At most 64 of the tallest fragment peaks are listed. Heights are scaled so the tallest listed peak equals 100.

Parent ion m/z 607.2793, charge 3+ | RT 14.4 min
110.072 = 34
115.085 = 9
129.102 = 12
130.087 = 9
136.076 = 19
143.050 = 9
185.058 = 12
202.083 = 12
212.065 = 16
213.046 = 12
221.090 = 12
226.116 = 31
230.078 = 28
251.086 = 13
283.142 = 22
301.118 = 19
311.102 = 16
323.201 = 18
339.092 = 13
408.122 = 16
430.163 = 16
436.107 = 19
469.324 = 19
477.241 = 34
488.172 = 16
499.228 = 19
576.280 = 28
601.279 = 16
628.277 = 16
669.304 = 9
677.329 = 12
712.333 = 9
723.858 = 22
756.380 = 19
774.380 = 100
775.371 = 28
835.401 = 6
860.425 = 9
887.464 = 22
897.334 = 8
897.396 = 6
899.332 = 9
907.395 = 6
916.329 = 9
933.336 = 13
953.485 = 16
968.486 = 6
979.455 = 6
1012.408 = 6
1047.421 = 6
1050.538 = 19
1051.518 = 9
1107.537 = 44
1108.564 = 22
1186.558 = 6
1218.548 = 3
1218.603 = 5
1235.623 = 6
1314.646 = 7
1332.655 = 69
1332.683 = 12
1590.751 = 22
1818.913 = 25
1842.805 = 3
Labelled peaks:
- 576.280: y4+
- 677.329: y5+ +T
- 774.380: y6+ +P
- 887.464: y7+ +L
- 1050.538: y8+ +Y
- 1107.537: y9+ +G
- 1235.623: y10+ +Q
- 1332.655: y11+ +P
- 723.858: y12++ +N
- 1590.751: y14+ +GS
- 230.078: b2+ +DN
- 488.172: b5+ +GSN
- 129.102: y1-H2O+
- 130.087: y1-NH3+
- 756.380: y6-H2O+
- 1218.603: y10-NH3+
- 1314.646: y11-H2O+
- 212.065: b2-H2O+
- 916.329: b9-NH3+
- 202.083: a2+
- 601.279: precursor-H2O+++
- 221.090: internal-GY
- 283.142: internal-PQG
- 499.228: internal-PTHY
- 628.277: internal-PTHYE
- 110.072: H immonium
- 136.076: Y immonium
Suggested sequence: DNGSNPQGYLPTHYEK
Match confidence: 99%
Monoisotopic mass: 1818.8173 Da
Mass error: -0.7 ppm
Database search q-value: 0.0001
Stretches of unproven order: D1-N2, G3-S4, H13-K16

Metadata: The sample: organism: Hordeum vulgare; strain: Golden Promise; material: embryo; extract: phosphopeptide enrichment (HAMMOC, titania). The digestion used trypsin. The mass spectrometer was TripleTOF 5600.